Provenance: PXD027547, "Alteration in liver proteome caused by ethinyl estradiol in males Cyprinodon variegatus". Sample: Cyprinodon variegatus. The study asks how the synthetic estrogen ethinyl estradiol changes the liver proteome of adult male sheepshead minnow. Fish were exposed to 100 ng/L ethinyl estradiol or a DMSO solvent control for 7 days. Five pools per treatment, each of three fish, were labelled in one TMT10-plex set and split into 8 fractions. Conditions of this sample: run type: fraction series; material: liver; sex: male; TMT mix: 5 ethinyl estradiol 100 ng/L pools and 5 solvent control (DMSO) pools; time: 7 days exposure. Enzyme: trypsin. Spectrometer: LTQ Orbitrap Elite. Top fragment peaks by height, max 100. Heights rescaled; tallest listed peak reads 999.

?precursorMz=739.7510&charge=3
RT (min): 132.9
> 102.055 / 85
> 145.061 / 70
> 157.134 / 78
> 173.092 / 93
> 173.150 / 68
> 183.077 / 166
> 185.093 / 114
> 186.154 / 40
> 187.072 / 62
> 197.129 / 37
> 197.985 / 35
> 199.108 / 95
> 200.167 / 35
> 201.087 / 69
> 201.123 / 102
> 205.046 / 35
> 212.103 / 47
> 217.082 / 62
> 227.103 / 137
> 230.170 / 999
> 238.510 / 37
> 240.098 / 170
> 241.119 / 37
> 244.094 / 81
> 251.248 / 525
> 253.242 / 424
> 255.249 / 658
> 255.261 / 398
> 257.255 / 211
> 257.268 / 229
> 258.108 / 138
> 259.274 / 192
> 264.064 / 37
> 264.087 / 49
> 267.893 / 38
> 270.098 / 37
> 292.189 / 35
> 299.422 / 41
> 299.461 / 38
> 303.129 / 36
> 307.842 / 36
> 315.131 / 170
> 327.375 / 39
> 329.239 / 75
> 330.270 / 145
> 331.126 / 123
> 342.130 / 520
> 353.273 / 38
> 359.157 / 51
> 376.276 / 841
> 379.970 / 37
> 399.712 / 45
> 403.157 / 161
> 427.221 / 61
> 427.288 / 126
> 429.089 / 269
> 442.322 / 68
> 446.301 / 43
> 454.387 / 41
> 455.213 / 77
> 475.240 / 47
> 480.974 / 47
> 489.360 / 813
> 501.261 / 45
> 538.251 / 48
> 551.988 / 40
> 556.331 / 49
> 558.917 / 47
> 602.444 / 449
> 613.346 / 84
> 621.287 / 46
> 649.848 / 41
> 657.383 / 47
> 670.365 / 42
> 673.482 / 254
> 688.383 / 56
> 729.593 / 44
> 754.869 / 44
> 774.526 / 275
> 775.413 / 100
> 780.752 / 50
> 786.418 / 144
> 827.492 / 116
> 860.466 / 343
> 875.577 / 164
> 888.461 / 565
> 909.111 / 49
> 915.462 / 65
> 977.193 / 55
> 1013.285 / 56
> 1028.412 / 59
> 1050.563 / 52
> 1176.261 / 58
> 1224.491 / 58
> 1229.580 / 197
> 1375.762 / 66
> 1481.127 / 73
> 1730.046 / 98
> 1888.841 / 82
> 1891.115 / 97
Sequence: [Acetyl]-ASGGESK[TMT6plex]PEDLTTAILK[TMT6plex]
Match probability: 99%
Runners-up: none close
Chemical formula: C91[13C]8H167N21[15N]2O33
Explained intensity: 47%
Cleavages seen: 11 of 16
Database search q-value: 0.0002
Protein match: Transitional endoplasmic reticulum ATPase (A0A3Q2CVW5)
Position in protein: 2-18
Observed mass: 2216.231 Da
Peak assignments: 102.055 immonium E; 173.092 a2; 183.077 b2-H2O; 201.087 b2; 230.170 intact tag; 240.098 b3-H2O; 244.094 int. GGE; 258.108 b3; 315.131 b4; 331.126 int. SGGE; 342.130 int. PED; 376.276 y1; 455.213 int. PEDL; 489.360 y2; 602.444 y3; 673.482 y4; 774.526 y5; 860.466 a7; 875.577 y6; 888.461 b7; 1229.580 b10